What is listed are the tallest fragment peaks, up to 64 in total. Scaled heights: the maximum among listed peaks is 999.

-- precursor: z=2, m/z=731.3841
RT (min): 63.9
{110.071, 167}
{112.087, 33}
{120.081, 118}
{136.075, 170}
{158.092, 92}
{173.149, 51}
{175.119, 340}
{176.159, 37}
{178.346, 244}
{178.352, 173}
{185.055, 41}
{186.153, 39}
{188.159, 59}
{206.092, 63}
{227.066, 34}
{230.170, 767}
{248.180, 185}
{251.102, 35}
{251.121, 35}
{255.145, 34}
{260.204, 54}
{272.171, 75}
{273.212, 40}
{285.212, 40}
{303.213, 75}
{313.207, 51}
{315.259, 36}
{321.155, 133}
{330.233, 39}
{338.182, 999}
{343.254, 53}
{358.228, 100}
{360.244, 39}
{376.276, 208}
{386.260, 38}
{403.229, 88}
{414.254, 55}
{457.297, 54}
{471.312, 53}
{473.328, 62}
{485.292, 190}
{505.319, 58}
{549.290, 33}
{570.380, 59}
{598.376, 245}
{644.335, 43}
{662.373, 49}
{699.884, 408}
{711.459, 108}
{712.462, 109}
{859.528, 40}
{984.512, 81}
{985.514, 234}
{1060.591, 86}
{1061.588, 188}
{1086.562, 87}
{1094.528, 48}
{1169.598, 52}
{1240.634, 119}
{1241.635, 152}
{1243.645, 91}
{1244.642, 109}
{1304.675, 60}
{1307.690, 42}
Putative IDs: {"[+229.1629]-M[+15.9949]TAIIFSDYR": 0.99}
Modified residues: a TMT 6/10/11-plex tag on the N-terminus and oxidation on M1 | Matched intensity: 45% | Neutral mass: 1460.754 Da | Residues whose order the peaks leave open: M1-T2, I5-D8
Identified fragments:
Imm-R-NH3	112.087
Imm-F	120.081
Imm-Y	136.075
y1-NH3	158.092
y1	175.119
whole tag	230.170
y2-NH3	321.155
y2	338.182
b2-CH4SO	414.254
b3-CH4SO	485.292
b3	549.290
b4-CH4SO	598.376
b4	662.373
b5-CH4SO	711.459
y8	984.512
b8-CH4SO	1060.591

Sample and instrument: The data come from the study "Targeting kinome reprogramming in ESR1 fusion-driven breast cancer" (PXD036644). Species listed for the study: Homo sapiens and Mus musculus. Sample conditions: material: patient-derived xenograft tumor; clinical group: ER-positive breast cancer; fraction: 04. Proteolysis: trypsin. For these measurements the instrument was LTQ Orbitrap and fragmentation was done by HCD.